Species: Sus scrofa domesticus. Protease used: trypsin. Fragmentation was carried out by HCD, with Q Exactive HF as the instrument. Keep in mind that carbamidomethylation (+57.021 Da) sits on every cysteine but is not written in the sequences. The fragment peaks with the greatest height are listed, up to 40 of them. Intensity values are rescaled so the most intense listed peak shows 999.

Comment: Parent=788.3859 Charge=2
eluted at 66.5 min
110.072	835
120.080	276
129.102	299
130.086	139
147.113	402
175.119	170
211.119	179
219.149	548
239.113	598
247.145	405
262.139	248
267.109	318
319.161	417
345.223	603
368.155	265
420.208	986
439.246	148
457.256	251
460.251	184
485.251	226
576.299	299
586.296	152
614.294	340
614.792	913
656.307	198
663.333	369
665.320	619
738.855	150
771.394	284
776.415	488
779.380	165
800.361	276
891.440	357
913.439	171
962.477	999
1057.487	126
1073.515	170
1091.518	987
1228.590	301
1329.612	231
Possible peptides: {"VFTHEADLSGVTGDK": "very high, 99%"}
Mods: none | Formula: C68H106N18O25 | Calculated monoisotopic mass: 1574.7577 Da | Precursor mass error: -0.3 ppm | Share of listed intensity explained: 91% | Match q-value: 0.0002 | Protein: Serpin domain-containing protein (LOC106504545, F1SCC9) | Observed mass: 1574.757 Da | Stretches of unproven order: none
Marked peaks: 110.07 [H immonium], 120.08 [F immonium], 129.10 [y1-H2O+], 130.09 [y1-NH3+], 147.11 [y1+], 211.12 [int. TH-CO], 219.15 [a2+], 239.11 [int. TH], 247.15 [b2+], 262.14 [y2+], 267.11 [int. HE], 319.16 [y3+], 368.16 [int. THE], 420.21 [y4+], 457.26 [a4+], 485.25 [b4+], 576.30 [y6+], 586.30 [a5+], 614.29 [b5+], 614.79 [y12++], 656.31 [y13-H2O++], 663.33 [y7+], 665.32 [y13++], 738.86 [y14++], 776.42 [y8+], 779.38 [precursor-H2O++], 800.36 [b7+], 891.44 [y9+], 913.44 [b8+], 962.48 [y10+], 1057.49 [b10+], 1073.52 [y11-H2O+], 1091.52 [y11+], 1228.59 [y12+], 1329.61 [y13+]